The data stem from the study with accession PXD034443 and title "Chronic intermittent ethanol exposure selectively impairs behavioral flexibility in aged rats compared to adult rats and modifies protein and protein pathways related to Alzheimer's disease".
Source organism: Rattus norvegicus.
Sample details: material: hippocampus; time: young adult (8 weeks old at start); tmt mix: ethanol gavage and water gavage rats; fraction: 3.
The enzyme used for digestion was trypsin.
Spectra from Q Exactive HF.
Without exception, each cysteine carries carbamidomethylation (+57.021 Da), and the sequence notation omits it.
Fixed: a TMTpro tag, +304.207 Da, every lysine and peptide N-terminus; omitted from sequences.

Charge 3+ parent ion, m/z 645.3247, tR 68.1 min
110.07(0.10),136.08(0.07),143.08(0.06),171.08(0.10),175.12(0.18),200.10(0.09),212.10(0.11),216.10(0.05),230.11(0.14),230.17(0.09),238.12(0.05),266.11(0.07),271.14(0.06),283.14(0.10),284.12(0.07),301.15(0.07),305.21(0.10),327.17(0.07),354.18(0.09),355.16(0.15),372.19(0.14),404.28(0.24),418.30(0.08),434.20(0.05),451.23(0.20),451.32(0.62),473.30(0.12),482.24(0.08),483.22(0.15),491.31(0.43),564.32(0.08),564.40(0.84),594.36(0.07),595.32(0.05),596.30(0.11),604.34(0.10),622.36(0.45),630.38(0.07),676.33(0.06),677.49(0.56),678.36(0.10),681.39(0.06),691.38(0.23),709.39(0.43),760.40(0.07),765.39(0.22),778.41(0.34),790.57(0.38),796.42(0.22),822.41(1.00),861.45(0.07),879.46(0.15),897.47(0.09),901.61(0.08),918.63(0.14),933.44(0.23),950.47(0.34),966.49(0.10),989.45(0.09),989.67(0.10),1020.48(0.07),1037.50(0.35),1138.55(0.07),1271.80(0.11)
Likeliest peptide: VSMSSTSQGSNIFER - 0.99
PTMs: only the fixed ones
Molecular formula: C74[13C]7H133N21[15N]2O29S
Precursor error: -0.7 ppm
Matched intensity: 55%
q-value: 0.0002
Protein's organism: Rattus norvegicus
Observed mass: 1932.952 Da
Annotated peaks:
175.12 → y1
216.10 → internal SQ
305.21 → tag ion
372.19 → internal GSNI
404.28 → b1
434.20 → y3-NH3
451.23 → y3
473.30 → b2-H2O
491.31 → b2
564.32 → y4
594.36 → a3
604.34 → b3-H2O
622.36 → b3
678.36 → y5
681.39 → a4
691.38 → b4-H2O
709.39 → b4
765.39 → y6
778.41 → b5-H2O
796.42 → b5
822.41 → y7
879.46 → b6-H2O
897.47 → b6
933.44 → y8-NH3
950.47 → y8
966.49 → b7-H2O
1020.48 → y9-NH3
1037.50 → y9
1138.55 → y10